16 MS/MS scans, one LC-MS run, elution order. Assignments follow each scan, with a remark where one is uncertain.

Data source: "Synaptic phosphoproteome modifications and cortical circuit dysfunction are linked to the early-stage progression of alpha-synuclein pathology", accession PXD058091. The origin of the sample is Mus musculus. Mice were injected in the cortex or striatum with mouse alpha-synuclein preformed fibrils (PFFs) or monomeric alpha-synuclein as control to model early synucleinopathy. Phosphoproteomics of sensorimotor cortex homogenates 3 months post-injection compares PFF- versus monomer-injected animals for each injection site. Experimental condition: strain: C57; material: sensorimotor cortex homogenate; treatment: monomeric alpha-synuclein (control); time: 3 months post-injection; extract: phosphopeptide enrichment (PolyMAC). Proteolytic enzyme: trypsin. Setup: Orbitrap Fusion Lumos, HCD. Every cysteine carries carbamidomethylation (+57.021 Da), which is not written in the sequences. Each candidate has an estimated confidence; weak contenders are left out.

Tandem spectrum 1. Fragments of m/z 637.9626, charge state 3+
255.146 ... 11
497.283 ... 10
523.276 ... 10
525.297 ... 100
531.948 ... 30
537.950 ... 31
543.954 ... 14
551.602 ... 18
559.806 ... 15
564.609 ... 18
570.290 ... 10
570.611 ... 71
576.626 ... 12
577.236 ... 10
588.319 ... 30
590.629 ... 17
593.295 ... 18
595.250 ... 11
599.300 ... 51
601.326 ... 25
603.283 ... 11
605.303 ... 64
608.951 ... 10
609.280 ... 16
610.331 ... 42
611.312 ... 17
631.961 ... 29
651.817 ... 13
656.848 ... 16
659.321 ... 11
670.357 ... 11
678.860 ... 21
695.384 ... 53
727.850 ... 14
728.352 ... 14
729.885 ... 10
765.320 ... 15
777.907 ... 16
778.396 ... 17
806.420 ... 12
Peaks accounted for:
| m/z | ion |
|---|---|
| 255.15 | y(2)-17 |
| 497.28 | y(4) |
| 525.30 | y(9)^2 |
| 551.60 | y(14)^3 |
| 559.81 | y(10)-98^2 |
| 570.61 | y(15)^3 |
| 577.24 | b(6)-17 |
| 610.33 | y(11)-98^2 |
| 631.96 | prec-17^3 |
| 659.32 | y(11)^2 |
| 678.86 | y(12)-98^2 |
| 695.38 | y(6) |
| 727.85 | y(12)^2 |
| 728.35 | y(12)^2+i |
| 777.91 | y(14)-98^2 |
| 806.42 | y(15)-98^2 |
Sequences that fit:
1. SNGPTHTS[Phospho]PTRPTPQPR picked at isotope +1 | about even

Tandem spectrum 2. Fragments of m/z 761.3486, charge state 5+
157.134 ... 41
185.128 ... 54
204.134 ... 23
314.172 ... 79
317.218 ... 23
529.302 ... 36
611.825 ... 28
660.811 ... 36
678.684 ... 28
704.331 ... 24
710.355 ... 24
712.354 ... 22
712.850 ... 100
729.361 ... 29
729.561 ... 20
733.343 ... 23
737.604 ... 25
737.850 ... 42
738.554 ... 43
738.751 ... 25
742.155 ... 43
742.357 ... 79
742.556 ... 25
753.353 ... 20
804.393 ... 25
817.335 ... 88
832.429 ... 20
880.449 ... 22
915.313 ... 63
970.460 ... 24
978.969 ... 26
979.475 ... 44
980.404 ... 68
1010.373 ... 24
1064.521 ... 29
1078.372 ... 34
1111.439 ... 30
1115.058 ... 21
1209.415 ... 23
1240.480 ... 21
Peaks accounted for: -
Sequences that fit:
1. SPEDVVVTNSSNRTVSGEESHCESHDLETESEQK | less likely
2. TGGIGDSRPPSFHPNVASSRDGM[Oxidation]DNETGTESMVSHR picked at isotope +1 | less likely
The evidence is split between these peptides.

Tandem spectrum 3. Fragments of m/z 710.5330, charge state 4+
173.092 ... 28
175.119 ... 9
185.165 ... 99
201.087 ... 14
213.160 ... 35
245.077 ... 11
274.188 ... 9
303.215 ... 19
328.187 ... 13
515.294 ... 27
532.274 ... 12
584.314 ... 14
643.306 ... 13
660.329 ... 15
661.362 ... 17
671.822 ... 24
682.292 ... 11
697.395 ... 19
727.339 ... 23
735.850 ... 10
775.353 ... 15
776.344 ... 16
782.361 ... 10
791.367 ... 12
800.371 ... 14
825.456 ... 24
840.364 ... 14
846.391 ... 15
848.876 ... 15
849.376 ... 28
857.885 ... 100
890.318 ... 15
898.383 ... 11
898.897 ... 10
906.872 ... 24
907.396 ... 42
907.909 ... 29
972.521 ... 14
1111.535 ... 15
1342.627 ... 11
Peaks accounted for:
| m/z | ion |
|---|---|
| 173.09 | a(2) |
| 175.12 | y(1) |
| 201.09 | b(2) |
| 274.19 | y(2) |
| 532.27 | y(4) |
| 643.31 | y(5)-17 |
| 660.33 | y(5) |
| 775.35 | y(6) |
| 846.39 | y(7) |
Sequences that fit:
1. AEGYEKT[Phospho]DDVS[Phospho]EKTS[Phospho]LADQEEVR | less likely
2. AEGYEKTDDVS[Phospho]EKT[Phospho]S[Phospho]LADQEEVR | less likely
3. AEGY[Phospho]EKTDDVS[Phospho]EKTS[Phospho]LADQEEVR | less likely
4. AEGYEKT[Phospho]DDVS[Phospho]EKT[Phospho]SLADQEEVR | less likely
Too few site-determining ions to place the modification firmly.

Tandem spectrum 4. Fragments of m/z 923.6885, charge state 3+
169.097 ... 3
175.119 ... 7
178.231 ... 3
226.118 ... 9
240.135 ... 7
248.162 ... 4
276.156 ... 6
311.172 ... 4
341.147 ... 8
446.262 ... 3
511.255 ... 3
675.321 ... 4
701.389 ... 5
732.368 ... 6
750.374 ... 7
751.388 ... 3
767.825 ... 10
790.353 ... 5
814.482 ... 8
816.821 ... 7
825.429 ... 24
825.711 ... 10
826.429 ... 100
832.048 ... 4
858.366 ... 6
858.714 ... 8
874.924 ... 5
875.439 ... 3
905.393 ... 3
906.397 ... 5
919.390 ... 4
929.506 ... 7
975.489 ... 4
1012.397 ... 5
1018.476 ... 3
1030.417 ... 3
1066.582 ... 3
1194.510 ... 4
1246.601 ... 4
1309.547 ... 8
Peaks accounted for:
| m/z | ion |
|---|---|
| 175.12 | y(1) |
| 701.39 | y(6) |
| 732.37 | y(14)-98^2 |
| 814.48 | y(7) |
| 929.51 | y(8) |
| 1066.58 | y(9) |
Sequences that fit:
1. T[Phospho]GESARS[Phospho]EDDAAS[Phospho]GEHDIQIEGVR | less likely
2. T[Phospho]GES[Phospho]ARSEDDAAS[Phospho]GEHDIQIEGVR | less likely
3. TGES[Phospho]ARS[Phospho]EDDAAS[Phospho]GEHDIQIEGVR | less likely
Too few site-determining ions to place the modification firmly.
Taxon: Mus musculus

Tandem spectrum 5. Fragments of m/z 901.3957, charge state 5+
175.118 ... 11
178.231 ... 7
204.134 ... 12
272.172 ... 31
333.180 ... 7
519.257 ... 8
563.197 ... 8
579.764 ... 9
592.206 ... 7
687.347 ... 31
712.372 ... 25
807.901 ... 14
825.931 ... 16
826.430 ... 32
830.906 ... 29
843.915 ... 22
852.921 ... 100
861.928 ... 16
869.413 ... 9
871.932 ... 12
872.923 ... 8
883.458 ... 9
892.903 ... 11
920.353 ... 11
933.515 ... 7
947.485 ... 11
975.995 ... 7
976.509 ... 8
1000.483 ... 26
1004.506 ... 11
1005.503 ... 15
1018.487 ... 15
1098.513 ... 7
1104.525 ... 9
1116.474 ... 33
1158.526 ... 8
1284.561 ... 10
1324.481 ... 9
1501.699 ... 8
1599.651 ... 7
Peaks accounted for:
| m/z | ion |
|---|---|
| 175.12 | y(1) |
| 579.76 | y(9)^2 |
| 807.90 | b(16)^2 |
| 871.93 | b(17)^2 |
| 1000.48 | b(19)^2 |
| 1158.53 | y(9) |
Sequences that fit:
1. KGPGSHDAVQPRPSAEQQEPVS[Phospho]PVVS[Phospho]PQQS[Phospho]PPTS[Phospho]PHTWR | about even
2. KGPGSHDAVQPRPSAEQQEPVS[Phospho]PVVS[Phospho]PQQS[Phospho]PPTSPHT[Phospho]WR | less likely
Too few site-determining ions to place the modification firmly.

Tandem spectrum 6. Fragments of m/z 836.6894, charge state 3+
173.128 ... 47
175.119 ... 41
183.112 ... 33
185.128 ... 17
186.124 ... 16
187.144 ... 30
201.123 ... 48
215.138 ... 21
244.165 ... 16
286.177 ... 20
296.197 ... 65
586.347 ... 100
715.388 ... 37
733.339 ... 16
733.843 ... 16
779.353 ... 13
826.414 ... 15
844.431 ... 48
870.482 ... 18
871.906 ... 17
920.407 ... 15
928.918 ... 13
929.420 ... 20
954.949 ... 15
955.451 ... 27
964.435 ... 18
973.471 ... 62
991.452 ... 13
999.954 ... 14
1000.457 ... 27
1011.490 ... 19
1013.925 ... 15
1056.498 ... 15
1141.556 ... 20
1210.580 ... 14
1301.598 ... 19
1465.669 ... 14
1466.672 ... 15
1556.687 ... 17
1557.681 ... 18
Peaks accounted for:
| m/z | ion |
|---|---|
| 173.13 | a(2) |
| 175.12 | y(1) |
| 183.11 | b(2)-18 |
| 185.13 | internal LA |
| 186.12 | internal GK |
| 187.14 | internal TL-28 |
| 201.12 | b(2) |
| 215.14 | internal TL |
| 286.18 | internal TLA |
| 296.20 | b(3)-18 |
| 586.35 | y(4) |
| 715.39 | y(5) |
| 826.41 | y(6)-18 |
| 844.43 | y(6) |
| 973.47 | y(7) |
| 1141.56 | y(9)-98 |
| 1301.60 | y(10)-98 |
Sequences that fit:
1. VTLAAN[Deamidated]GKS[Phospho]ADCS[Phospho]VEEEPWKR | highly likely
Modifications: deamidation on N6, phosphorylation on S9 and phosphorylation on S13
Formula: C99H160N28O42P2S
Mass error: +0.9 ppm
Backbone bonds with an ion: 6 of 20
Taxon: Mus musculus

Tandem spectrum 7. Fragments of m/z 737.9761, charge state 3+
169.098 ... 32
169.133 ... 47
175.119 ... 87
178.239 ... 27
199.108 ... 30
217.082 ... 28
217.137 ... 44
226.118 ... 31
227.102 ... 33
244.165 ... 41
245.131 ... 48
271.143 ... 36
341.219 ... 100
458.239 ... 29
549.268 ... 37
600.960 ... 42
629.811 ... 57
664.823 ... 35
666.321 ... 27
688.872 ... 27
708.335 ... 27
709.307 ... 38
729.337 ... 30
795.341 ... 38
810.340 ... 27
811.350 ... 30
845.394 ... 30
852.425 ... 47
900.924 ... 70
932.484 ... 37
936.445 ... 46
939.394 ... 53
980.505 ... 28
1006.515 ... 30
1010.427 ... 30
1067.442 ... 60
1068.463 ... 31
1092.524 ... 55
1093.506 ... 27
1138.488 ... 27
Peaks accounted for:
| m/z | ion |
|---|---|
| 175.12 | y(1) |
| 271.14 | internal AAAG |
| 549.27 | y(5) |
| 709.31 | y(6) |
| 810.34 | y(7) |
| 811.35 | y(7)+i |
| 939.39 | y(8) |
| 1010.43 | y(9) |
| 1067.44 | y(10) |
| 1138.49 | y(11) |
Sequences that fit:
1. S[Phospho]FSAPYPTAAAGAETCSSAER picked at isotope +1 | less likely
2. SFS[Phospho]APYPTAAAGAETCSSAER picked at isotope +1 | less likely
3. SFSAPY[Phospho]PTAAAGAETCSSAER picked at isotope +1 | less likely
4. SFSAPYPT[Phospho]AAAGAETCSSAER picked at isotope +1 | less likely
Too few site-determining ions to place the modification firmly.
Taxon: Mus musculus

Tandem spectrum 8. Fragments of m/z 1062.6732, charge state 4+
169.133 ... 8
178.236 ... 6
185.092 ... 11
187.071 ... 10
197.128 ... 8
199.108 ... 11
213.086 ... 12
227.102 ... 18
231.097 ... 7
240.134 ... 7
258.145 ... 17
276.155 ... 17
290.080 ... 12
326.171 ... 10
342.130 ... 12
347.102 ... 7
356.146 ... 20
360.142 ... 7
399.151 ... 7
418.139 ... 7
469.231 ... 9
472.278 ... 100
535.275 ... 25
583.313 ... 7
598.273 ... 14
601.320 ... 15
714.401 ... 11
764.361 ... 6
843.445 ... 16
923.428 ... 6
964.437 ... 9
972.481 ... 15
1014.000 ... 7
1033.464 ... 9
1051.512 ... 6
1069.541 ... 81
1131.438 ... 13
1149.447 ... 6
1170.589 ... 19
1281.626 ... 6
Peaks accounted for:
| m/z | ion |
|---|---|
| 169.13 | internal PV-28 |
| 187.07 | internal EG |
| 197.13 | internal PV |
| 199.11 | internal TP |
| 213.09 | b(2)-18 |
| 227.10 | internal PE |
| 231.10 | b(2) |
| 258.15 | y(2)-18 |
| 276.16 | y(2) |
| 290.08 | internal EC |
| 326.17 | internal EPV |
| 342.13 | b(3)-18 |
| 347.10 | internal GEC |
| 356.15 | internal PEE |
| 360.14 | b(3) |
| 399.15 | internal PDEG |
| 418.14 | internal CEQ |
| 469.23 | internal PEEL |
| 472.28 | y(4) |
| 535.28 | y(9)^2 |
| 583.31 | y(5)-18 |
| 598.27 | internal PEELE |
| 601.32 | y(5) |
| 714.40 | y(6) |
| 843.45 | y(7) |
| 972.48 | y(8) |
| 1069.54 | y(9) |
| 1170.59 | y(10) |
| 1281.63 | y(11)-17 |
Sequences that fit:
1. ETEVS[Phospho]KGS[Phospho]AES[Phospho]PDEGITTTEGEGECEQTPEELEPVEK | less likely
2. ETEVSKGS[Phospho]AES[Phospho]PDEGIT[Phospho]TTEGEGECEQTPEELEPVEK | less likely
3. ETEVSKGS[Phospho]AES[Phospho]PDEGITTT[Phospho]EGEGECEQTPEELEPVEK | less likely
4. ETEVSKGS[Phospho]AES[Phospho]PDEGITT[Phospho]TEGEGECEQTPEELEPVEK | less likely
Too few site-determining ions to place the modification firmly.

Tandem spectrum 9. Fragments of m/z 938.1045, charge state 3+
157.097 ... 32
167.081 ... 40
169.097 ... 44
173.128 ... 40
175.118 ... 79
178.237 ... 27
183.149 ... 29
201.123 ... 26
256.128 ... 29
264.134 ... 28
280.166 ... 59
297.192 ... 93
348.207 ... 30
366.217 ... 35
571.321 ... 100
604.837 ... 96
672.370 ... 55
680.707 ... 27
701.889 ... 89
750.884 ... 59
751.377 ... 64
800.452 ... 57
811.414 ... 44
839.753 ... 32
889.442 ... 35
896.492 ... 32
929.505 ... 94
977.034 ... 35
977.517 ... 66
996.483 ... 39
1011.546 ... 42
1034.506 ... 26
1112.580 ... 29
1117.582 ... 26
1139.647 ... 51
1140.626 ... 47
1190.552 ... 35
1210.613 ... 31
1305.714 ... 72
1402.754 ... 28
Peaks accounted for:
| m/z | ion |
|---|---|
| 169.10 | internal PA |
| 173.13 | a(2) |
| 175.12 | y(1) |
| 201.12 | b(2) |
| 256.13 | internal SPA |
| 280.17 | b(3)-18 |
| 297.19 | internal PAK |
| 571.32 | y(5) |
| 604.84 | y(11)-98^2 |
| 672.37 | y(6) |
| 701.89 | y(13)-98^2 |
| 750.88 | y(13)^2 |
| 800.45 | y(7) |
| 929.51 | y(8) |
| 1139.65 | y(10) |
| 1305.71 | y(12)-98 |
| 1402.75 | y(13)-98 |
Sequences that fit:
1. LSPAKS[Phospho]PSLSPS[Phospho]PPS[Phospho]PIEKTPLGER | less likely
2. LSPAKS[Phospho]PSLS[Phospho]PSPPS[Phospho]PIEKTPLGER | less likely
3. LSPAKSPSLS[Phospho]PS[Phospho]PPS[Phospho]PIEKTPLGER | less likely
4. LSPAKSPS[Phospho]LSPS[Phospho]PPS[Phospho]PIEKTPLGER | less likely
Too few site-determining ions to place the modification firmly.

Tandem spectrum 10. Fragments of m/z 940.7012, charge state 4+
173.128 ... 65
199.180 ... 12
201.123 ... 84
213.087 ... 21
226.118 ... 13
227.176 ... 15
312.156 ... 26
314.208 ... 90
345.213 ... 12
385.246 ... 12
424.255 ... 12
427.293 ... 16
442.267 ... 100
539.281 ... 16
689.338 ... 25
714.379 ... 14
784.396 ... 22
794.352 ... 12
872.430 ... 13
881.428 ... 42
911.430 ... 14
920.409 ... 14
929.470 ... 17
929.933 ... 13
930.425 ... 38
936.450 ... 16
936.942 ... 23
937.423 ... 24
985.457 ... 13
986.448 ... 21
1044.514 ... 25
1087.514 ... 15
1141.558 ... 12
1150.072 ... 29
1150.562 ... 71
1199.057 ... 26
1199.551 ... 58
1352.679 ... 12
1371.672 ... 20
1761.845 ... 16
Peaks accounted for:
| m/z | ion |
|---|---|
| 173.13 | a(2) |
| 199.18 | internal LL-28 |
| 201.12 | b(2) |
| 213.09 | internal PD |
| 226.12 | internal QP |
| 227.18 | internal LL |
| 312.16 | internal PDV |
| 314.21 | b(3) |
| 345.21 | y(3) |
| 424.26 | y(4)-18 |
| 427.29 | b(4) |
| 442.27 | y(4) |
| 539.28 | internal PDVVQ |
| 714.38 | y(7) |
| 881.43 | y(17)-98^2 |
| 936.45 | prec-17^4 |
| 1044.51 | y(20)-98^2 |
| 1150.56 | y(22)-98^2 |
| 1199.55 | y(22)^2 |
| 1761.85 | y(17)-98 |
Sequences that fit:
1. SLLLADSNGYTNLPDVVQPSHSPTEN[Deamidated]S[Phospho]KGQSPPTK | highly likely
Modifications: deamidation on N26 and phosphorylation on S27
Formula: C158H252N43O61P
Mass error: +2.1 ppm
Backbone bonds with an ion: 7 of 34
Taxon: Mus musculus

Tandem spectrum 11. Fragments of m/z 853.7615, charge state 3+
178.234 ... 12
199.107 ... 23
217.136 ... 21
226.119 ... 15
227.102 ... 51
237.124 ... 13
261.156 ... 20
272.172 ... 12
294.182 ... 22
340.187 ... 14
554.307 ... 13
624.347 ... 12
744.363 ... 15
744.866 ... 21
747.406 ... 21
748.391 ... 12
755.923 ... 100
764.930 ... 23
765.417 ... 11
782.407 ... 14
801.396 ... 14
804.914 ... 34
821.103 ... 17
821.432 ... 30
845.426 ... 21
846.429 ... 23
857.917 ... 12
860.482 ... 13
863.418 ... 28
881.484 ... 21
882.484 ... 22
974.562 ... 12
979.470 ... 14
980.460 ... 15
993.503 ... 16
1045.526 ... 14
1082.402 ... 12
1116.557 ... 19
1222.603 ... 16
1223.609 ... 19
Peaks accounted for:
| m/z | ion |
|---|---|
| 237.12 | y(4)-17^2 |
| 261.16 | y(2) |
| 624.35 | b(6)-98 |
| 744.36 | b(14)-98^2 |
| 744.87 | b(14)-98^2+i |
| 747.41 | y(7) |
| 782.41 | b(8)-98 |
| 801.40 | y(22)^3 |
| 860.48 | y(8) |
| 881.48 | b(9)-98 |
| 882.48 | b(9)-98+i |
| 979.47 | b(9) |
| 1222.60 | b(12)-98 |
| 1223.61 | b(12)-98+i |
Sequences that fit:
1. RGLS[Phospho]LDSAVPEDHQLLGSLTQNK picked at isotope +1 | more likely than not
2. RGLSLDS[Phospho]AVPEDHQLLGSLTQNK picked at isotope +1 | less likely
Too few site-determining ions to place the modification firmly.
Taxon: Mus musculus

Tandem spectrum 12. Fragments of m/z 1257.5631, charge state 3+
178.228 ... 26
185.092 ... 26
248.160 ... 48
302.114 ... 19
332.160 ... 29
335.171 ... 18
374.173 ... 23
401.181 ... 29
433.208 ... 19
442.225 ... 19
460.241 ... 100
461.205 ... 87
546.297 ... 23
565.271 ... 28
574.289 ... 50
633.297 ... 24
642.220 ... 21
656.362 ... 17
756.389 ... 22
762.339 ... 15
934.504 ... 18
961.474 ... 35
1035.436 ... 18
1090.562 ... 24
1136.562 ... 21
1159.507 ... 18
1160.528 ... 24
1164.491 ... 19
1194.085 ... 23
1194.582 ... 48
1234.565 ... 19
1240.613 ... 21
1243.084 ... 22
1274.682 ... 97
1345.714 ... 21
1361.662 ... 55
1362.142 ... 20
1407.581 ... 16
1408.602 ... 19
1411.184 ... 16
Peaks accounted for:
| m/z | ion |
|---|---|
| 185.09 | b(2) |
| 248.16 | y(2) |
| 332.16 | b(3) |
| 374.17 | internal PFE |
| 433.21 | a(4) |
| 442.23 | y(4)-18 |
| 460.24 | y(4) |
| 461.21 | b(4) |
| 546.30 | a(5) |
| 574.29 | b(5) |
| 656.36 | y(6) |
| 756.39 | b(7)-98 |
| 1136.56 | y(11)-98 |
| 1194.09 | y(23)-98^2 |
| 1194.58 | y(23)-98^2+i |
| 1234.57 | y(23)-17^2 |
| 1243.08 | y(23)^2 |
Sequences that fit:
1. SPFEIIS[Phospho]PPAS[Phospho]PPEMTGQRVPSAPGQES[Phospho]PVPDTK | highly likely
Modifications: phosphorylation on S7, phosphorylation on S11 and phosphorylation on S28
Formula: C155H247N40O61P3S
Mass error: +7.6 ppm
Backbone bonds with an ion: 8 of 33
Taxon: Mus musculus

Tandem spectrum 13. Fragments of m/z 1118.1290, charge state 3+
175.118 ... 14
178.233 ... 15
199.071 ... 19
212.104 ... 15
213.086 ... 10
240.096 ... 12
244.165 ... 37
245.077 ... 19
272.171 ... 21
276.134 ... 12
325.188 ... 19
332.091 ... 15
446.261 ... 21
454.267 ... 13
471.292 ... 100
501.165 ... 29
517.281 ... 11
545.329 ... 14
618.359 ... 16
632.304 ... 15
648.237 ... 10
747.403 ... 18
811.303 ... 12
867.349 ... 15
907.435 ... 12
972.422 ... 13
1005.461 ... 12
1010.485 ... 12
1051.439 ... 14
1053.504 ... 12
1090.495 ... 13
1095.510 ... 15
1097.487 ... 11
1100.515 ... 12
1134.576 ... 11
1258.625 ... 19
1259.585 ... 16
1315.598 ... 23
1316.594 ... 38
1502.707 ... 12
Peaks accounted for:
| m/z | ion |
|---|---|
| 199.07 | b(2)-98 |
| 244.17 | y(2) |
| 517.28 | y(4) |
| 632.30 | y(5) |
| 907.44 | y(7) |
| 1095.51 | y(9) |
| 1315.60 | y(11) |
| 1316.59 | y(11)+i |
Sequences that fit:
1. ES[Phospho]ESSDHPPMVSEEDISVGYSTFQDCLPK picked at isotope +2 | less likely
2. ESESS[Phospho]DHPPMVSEEDISVGYSTFQDCLPK picked at isotope +2 | less likely
3. ESES[Phospho]SDHPPMVSEEDISVGYSTFQDCLPK picked at isotope +2 | less likely
4. ESESSDHPPMVS[Phospho]EEDISVGYSTFQDCLPK picked at isotope +2 | less likely
Too few site-determining ions to place the modification firmly.
Taxon: Mus musculus

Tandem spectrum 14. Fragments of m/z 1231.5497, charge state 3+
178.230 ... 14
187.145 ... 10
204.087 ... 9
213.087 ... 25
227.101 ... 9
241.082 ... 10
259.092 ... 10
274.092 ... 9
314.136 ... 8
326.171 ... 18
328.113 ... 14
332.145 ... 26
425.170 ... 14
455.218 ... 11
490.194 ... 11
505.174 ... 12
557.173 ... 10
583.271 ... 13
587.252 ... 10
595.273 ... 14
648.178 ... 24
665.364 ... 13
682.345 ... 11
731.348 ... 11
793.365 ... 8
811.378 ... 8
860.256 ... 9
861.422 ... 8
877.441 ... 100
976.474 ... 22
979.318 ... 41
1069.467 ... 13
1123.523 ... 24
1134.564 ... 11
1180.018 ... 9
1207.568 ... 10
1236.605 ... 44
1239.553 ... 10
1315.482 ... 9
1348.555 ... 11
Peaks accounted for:
| m/z | ion |
|---|---|
| 328.11 | internal PDD |
| 425.17 | internal PPDD |
| 490.19 | internal PDYN |
| 595.27 | internal PPDDAV |
| 665.36 | y(5) |
| 877.44 | y(7) |
| 976.47 | b(9) |
| 1123.52 | b(10) |
| 1134.56 | y(10) |
| 1236.61 | b(11) |
Sequences that fit:
1. GTSVMVTHYFLPPDDAVQS[Phospho]DDDSGTVPDYNQLK picked at isotope +1 | less likely
2. GTSVMVTHYFLPPDDAVQSDDDS[Phospho]GTVPDYNQLK picked at isotope +1 | less likely
3. GTSVMVTHYFLPPDDAVQSDDDSGT[Phospho]VPDYNQLK picked at isotope +1 | less likely
Too few site-determining ions to place the modification firmly.

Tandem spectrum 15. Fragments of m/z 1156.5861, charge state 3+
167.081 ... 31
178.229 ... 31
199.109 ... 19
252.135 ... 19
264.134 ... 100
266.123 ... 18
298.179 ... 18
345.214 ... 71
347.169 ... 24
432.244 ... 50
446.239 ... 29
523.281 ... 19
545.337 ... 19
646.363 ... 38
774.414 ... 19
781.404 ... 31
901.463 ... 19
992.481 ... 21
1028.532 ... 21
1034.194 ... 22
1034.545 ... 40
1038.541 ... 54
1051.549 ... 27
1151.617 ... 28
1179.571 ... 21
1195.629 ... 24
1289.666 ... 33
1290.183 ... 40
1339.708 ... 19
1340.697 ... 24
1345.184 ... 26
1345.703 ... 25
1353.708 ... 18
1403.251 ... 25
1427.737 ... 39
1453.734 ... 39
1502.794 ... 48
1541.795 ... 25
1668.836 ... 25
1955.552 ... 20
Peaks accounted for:
| m/z | ion |
|---|---|
| 345.21 | y(3) |
| 432.24 | y(4) |
| 545.34 | y(5) |
| 1038.54 | y(10) |
| 1151.62 | y(11) |
| 1195.63 | y(23)^2 |
| 1289.67 | y(25)^2 |
| 1339.71 | y(13) |
| 1345.18 | y(26)-17^2 |
| 1353.71 | y(26)^2 |
| 1403.25 | y(27)^2 |
| 1541.80 | y(30)-98^2 |
| 1668.84 | y(16) |
Sequences that fit:
1. VTSPPT[Phospho]VQSTISSSPIHQ[Deamidated]LSSTIGTYATLSPTK | less likely
2. VTS[Phospho]PPTVQSTISSSPIHQLSSTIGTYATLSPTK picked at isotope +1 | less likely
3. VTSPPTVQSTISSSPIHQLS[Phospho]STIGTYATLSPTK picked at isotope +1 | less likely
4. VTSPPTVQSTISSS[Phospho]PIHQLSSTIGTYATLSPTK picked at isotope +1 | less likely

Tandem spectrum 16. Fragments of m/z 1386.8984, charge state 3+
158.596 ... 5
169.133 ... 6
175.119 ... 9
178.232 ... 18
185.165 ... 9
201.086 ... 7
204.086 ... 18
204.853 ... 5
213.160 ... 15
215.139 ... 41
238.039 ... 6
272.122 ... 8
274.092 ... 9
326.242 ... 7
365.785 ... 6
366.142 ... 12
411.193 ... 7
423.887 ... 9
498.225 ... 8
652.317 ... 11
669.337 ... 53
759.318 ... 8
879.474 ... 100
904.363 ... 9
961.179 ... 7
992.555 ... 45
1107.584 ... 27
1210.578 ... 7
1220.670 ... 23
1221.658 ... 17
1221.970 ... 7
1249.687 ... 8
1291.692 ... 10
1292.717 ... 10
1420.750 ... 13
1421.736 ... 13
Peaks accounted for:
| m/z | ion |
|---|---|
| 175.12 | y(1) |
| 201.09 | b(2) |
| 272.12 | internal EAA |
| 498.23 | b(5)-18 |
| 669.34 | y(5) |
| 759.32 | b(7) |
| 879.47 | y(7) |
| 904.36 | b(8)-18 |
| 992.56 | y(8) |
| 1107.58 | y(9) |
| 1220.67 | y(10) |
| 1420.75 | y(12) |
Sequences that fit:
1. EADLSDQYEAACES[Phospho]ACSEAES[Phospho]TTAEALDLPLPSYFR picked at isotope +2 | less likely
2. EADLSDQYEAACESACS[Phospho]EAES[Phospho]TTAEALDLPLPSYFR picked at isotope +2 | less likely
3. EADLSDQYEAACES[Phospho]ACSEAEST[Phospho]TAEALDLPLPSYFR picked at isotope +2 | less likely
4. EADLSDQYEAACESACSEAES[Phospho]T[Phospho]TAEALDLPLPSYFR picked at isotope +2 | less likely
Too few site-determining ions to place the modification firmly.